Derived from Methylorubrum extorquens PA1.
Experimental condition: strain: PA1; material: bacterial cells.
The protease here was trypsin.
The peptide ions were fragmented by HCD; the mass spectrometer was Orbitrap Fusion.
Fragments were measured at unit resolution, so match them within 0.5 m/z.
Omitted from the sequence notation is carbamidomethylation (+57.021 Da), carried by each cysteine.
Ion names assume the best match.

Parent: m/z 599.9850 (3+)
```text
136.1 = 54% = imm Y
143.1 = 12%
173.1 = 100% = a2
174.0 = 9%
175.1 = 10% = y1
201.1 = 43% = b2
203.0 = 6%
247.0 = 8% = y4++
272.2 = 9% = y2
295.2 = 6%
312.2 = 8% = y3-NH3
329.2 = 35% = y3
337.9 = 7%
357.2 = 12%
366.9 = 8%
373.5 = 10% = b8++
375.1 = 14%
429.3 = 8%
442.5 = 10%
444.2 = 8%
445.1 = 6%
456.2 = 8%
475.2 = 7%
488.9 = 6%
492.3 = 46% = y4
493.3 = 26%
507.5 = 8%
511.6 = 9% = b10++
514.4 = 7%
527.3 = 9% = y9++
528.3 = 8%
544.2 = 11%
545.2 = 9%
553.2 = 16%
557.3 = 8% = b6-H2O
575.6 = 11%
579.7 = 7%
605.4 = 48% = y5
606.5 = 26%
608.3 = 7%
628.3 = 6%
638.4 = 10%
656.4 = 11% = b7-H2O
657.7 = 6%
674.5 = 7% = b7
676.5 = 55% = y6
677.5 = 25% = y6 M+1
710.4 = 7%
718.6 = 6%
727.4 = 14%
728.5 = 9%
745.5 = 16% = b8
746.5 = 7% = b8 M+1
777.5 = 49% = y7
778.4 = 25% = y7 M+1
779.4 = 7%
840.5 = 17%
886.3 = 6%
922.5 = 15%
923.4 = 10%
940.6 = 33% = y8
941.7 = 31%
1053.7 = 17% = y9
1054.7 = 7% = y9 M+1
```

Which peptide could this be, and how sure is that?
TVTTGDVALYTALYGPR [almost certain]

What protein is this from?
MaoC family dehydratase (KEC54_21300, A0AAX3WCD1), residues 25 to 41; the same sequence is also encoded elsewhere (other genes: 2).

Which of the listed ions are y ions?
y1, y2, y3, y4, y5, y6, y7, y8 and y9.

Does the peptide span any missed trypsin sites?
Missed sites: 0.

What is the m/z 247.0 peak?
m/z: 247.0 | Ion: y4++ | Description: the last 4 residues (YGPR), charge 2+